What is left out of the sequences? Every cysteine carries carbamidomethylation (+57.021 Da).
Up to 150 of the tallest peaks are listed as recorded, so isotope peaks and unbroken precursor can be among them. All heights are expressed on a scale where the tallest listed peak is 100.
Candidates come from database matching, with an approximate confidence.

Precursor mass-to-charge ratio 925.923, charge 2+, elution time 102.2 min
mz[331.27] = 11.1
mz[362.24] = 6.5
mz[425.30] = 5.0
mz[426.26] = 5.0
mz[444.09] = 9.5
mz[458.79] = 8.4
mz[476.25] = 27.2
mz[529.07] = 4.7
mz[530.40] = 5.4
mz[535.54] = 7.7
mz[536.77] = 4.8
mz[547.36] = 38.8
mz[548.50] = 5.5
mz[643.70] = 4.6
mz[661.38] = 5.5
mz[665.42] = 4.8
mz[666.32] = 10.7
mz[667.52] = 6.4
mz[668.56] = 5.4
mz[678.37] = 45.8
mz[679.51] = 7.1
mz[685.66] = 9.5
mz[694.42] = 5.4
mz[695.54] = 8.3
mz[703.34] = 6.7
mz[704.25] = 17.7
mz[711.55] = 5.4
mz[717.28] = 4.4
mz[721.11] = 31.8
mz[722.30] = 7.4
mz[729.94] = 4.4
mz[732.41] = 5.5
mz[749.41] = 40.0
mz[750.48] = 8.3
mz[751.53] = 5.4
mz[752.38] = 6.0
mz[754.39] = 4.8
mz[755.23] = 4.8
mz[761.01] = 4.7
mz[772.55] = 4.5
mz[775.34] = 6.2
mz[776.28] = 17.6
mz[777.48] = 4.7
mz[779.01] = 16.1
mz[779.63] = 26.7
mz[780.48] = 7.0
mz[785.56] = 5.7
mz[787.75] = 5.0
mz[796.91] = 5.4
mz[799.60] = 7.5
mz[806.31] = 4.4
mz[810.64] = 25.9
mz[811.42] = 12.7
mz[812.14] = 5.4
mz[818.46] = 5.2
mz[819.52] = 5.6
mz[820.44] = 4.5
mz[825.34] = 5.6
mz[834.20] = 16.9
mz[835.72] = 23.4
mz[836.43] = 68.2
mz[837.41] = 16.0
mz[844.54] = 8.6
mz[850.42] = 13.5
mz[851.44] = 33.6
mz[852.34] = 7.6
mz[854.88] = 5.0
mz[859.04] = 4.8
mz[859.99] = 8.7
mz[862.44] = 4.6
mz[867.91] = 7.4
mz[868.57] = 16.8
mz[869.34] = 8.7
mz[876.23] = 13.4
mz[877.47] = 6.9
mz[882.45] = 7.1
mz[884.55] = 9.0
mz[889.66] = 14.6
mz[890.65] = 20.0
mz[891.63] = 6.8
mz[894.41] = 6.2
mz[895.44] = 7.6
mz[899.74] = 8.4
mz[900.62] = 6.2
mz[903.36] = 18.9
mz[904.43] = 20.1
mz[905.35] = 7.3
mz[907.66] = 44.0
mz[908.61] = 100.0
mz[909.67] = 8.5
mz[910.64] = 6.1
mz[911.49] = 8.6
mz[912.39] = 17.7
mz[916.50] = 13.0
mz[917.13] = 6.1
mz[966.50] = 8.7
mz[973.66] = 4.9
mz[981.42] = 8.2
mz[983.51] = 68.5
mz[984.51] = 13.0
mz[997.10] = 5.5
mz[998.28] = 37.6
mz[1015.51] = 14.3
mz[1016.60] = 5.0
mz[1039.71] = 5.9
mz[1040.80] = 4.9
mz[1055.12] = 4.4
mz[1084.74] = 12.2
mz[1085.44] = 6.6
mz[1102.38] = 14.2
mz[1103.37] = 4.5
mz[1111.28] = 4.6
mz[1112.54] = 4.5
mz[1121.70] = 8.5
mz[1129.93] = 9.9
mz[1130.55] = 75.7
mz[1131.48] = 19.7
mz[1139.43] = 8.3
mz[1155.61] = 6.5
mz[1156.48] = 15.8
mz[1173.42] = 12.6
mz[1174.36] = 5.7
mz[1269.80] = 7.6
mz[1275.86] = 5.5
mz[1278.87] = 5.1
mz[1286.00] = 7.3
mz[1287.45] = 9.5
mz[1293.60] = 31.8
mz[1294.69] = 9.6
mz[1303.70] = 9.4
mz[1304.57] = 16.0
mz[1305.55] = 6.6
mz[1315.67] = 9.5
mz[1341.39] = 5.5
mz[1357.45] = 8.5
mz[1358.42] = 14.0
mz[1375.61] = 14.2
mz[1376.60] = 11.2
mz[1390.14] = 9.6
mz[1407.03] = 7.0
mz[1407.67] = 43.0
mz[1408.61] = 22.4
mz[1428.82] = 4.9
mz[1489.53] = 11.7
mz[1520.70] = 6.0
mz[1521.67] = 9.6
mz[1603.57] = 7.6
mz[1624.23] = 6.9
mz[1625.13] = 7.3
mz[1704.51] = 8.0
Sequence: NSEINYFFSAMANNTK (prob. 0.99)
Modifications: none | Taxon: Saccharomyces cerevisiae | Precursor neutral mass: 1849.831 Da | Order taken from the database: N1-E3, N14-K16
Fragment annotation:
ion	m/z
y3	362.24
y4	476.25
y5	547.36
y6	678.37
y7	749.41
y8	836.43
y9	983.51
y10	1130.55
y11	1293.60
y12	1407.67
y13	1520.70
b3	331.27
b4	444.09
b8	1015.51
b9	1102.38
b10	1173.42
b11	1304.57
b12	1375.61
b13	1489.53
y6-17	661.38
y7-17	732.41
y8-18	818.46
y9-17	966.50
y10-18	1112.54
b4-18	426.26
b6-18	703.34
b7-18	850.42
b7-17	851.44
b9-17	1085.44
b10-18	1155.61
b10-17	1156.48
y5 M+1	548.50
y6 M+1	679.51
y7 M+1	750.48
y8 M+1	837.41
b7-17 M+1	852.34
y9 M+1	984.51
b8 M+1	1016.60
b9 M+1	1103.37
y10 M+1	1131.48
b10 M+1	1174.36
y11 M+1	1294.69
b11 M+1	1305.55
b12 M+1	1376.60
y12 M+1	1408.61

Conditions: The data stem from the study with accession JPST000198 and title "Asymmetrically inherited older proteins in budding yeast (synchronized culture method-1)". Material from Saccharomyces cerevisiae was analysed. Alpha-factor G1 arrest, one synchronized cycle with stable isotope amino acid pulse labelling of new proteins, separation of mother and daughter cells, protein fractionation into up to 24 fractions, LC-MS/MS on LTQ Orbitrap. For digestion, trypsin was used. MS instrument: LTQ Orbitrap. Fragment masses are of low resolution, good to about 0.5 m/z.